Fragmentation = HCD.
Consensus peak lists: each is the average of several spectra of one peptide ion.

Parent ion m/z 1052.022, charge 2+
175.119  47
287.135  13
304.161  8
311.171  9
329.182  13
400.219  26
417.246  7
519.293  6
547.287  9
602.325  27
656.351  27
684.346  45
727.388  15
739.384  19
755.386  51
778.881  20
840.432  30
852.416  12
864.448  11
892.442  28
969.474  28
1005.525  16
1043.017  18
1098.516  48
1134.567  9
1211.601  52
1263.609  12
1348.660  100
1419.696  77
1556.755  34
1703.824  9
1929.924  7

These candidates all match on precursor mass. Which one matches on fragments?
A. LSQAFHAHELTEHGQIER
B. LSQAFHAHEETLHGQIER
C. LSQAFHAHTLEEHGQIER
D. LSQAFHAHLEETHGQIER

D = LSQAFHAHLEETHGQIER.

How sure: 0.99
Matched peaks:
- y11, 1348.660
- y12, 1419.696
- y10, 1211.601
- b7, 755.386
- y9, 1098.516
- y1, 175.119
- b6, 684.346
- y13, 1556.755
- y7, 840.432
- b8, 892.442
- y8, 969.474
- a6, 656.351
- y5, 602.325
- b4, 400.219
- y13 2+, 778.881
- y6, 739.384
- p-H2O 2+, 1043.017
- b9, 1005.525
- a7, 727.388
- b3, 329.182
- y2-NH3, 287.135
- y14 2+, 852.416
- b11, 1263.609
- a8, 864.448
- b3-H2O, 311.171
- y14, 1703.824
- b5, 547.287
- b10, 1134.567
- y2, 304.161
- y3, 417.246
- a5, 519.293